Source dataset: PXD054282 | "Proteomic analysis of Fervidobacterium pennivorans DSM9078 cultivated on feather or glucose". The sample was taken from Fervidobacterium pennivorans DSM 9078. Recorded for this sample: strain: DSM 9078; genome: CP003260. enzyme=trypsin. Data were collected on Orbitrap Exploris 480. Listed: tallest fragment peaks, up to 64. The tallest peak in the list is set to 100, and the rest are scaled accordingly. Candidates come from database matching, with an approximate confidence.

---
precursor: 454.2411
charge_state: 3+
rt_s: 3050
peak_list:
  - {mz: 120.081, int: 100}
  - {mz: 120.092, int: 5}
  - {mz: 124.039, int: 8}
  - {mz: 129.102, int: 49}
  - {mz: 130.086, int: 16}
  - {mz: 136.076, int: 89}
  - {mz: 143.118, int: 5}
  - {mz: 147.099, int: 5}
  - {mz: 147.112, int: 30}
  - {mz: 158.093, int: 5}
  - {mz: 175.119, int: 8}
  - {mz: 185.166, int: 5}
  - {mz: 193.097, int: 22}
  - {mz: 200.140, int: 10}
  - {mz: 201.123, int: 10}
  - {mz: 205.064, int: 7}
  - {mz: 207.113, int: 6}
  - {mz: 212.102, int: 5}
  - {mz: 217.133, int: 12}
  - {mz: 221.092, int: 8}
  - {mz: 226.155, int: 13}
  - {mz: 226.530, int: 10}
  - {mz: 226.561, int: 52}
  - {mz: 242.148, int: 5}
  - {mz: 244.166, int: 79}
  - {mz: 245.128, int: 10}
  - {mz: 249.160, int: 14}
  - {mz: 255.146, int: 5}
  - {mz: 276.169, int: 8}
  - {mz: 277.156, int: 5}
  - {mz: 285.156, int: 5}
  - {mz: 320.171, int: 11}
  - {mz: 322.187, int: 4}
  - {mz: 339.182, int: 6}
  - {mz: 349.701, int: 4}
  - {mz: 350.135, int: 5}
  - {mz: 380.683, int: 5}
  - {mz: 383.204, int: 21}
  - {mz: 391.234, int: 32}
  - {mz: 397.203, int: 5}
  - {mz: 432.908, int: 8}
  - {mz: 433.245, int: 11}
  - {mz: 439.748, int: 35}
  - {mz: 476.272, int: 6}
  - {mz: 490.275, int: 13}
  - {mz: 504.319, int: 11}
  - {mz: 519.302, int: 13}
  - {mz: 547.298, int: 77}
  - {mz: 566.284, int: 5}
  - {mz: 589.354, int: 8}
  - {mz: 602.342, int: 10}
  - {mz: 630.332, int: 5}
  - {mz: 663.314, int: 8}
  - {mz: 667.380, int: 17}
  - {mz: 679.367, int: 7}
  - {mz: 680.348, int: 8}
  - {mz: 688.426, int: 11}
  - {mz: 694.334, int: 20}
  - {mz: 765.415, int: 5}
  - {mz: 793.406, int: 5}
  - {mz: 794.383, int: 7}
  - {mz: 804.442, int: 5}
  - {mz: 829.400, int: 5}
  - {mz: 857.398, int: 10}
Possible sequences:
1. RYLGGM(ox)YIFPK, 99%
Chemical formula: C65H97N15O15S
Precursor error: +0.4 ppm
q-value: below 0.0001
Source protein: ABC-type dipeptide transport system, periplasmic component (Ferpe_1837, H9UEE5)
Observed mass: 1359.701 Da
Assignments:
ion	m/z
immonium F	120.081
y1-H2O	129.102
y1-NH3	130.086
immonium Y	136.076
y1	147.112
internal GM(ox)	205.064
b3^2	217.133
y2-H2O	226.155
y2	244.166
internal FP	245.128
internal YL-CO	249.160
internal YL	277.156
b2	320.171
y3	391.234
precursor-CH4SO^3	432.908
precursor-CH4SO^3 M+1	433.245
b4	490.275
y4	504.319
a5	519.302
b5	547.298
b6-CH4SO	630.332
y5	667.380
b6	694.334
a7	829.400
b7	857.398